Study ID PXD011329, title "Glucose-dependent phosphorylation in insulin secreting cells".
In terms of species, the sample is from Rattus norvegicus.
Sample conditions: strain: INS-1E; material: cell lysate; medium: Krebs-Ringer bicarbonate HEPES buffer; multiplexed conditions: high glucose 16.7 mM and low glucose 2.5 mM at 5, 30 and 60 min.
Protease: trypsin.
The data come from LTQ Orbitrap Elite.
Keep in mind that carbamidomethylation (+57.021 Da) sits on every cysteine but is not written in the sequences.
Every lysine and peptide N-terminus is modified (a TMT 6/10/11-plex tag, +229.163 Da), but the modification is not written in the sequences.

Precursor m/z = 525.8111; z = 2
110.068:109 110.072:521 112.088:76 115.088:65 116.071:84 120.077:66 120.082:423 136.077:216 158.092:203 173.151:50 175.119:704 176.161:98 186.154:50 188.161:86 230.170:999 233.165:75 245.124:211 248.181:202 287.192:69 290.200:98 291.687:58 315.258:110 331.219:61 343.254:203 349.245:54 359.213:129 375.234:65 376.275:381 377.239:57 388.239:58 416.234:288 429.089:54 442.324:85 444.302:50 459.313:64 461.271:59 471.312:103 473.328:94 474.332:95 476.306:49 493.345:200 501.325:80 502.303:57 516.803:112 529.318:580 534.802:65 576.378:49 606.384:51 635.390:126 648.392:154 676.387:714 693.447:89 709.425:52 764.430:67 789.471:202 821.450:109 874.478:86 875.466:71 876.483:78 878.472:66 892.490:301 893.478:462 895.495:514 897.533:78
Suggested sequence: GELFLSR, high, 99%
Modifications: only the fixed ones | Monoisotopic mass: 1049.6072 Da | Mass error: +0.4 ppm | Cleavages seen: 6 of 6 | Observed mass: 1049.608 Da
Peak annotations:
230.170,cleaved tag
676.387,b4+
175.119,y1+
529.318,b3+
120.082,Imm-F
416.234,b2+
245.124,y2-NH3+
158.092,y1-NH3+
789.471,b5+
648.392,a4+
635.390,y5+
516.803,prec-H2O++
501.325,a3+
112.088,Imm-R-NH3
287.192,b1+
764.430,y6+
375.234,y3+
388.239,a2+